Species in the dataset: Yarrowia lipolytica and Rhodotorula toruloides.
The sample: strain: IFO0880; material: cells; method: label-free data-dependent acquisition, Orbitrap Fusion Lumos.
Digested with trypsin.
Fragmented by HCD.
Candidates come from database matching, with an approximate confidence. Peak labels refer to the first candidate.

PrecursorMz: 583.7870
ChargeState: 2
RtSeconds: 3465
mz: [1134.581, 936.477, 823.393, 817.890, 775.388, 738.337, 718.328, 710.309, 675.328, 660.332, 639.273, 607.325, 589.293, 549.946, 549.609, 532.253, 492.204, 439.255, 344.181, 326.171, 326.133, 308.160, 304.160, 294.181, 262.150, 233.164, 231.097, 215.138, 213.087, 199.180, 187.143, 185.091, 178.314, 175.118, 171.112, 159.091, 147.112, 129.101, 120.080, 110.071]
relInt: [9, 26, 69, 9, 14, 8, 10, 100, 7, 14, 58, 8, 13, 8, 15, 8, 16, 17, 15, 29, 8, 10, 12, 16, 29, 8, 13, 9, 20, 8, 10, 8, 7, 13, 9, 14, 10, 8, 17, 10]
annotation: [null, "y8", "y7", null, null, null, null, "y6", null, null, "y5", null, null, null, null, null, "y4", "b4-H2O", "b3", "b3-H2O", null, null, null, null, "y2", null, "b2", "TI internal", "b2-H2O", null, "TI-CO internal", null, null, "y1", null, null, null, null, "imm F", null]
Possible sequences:
1. ETILAFDDSR | 99%
Modifications: none | Formula: C50H79N13O19 | Precursor error: -1.8 ppm | Intensity explained: 64% | Bond coverage: 7 of 9 | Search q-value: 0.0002 | Order not fixed by the main ion series: E1-T2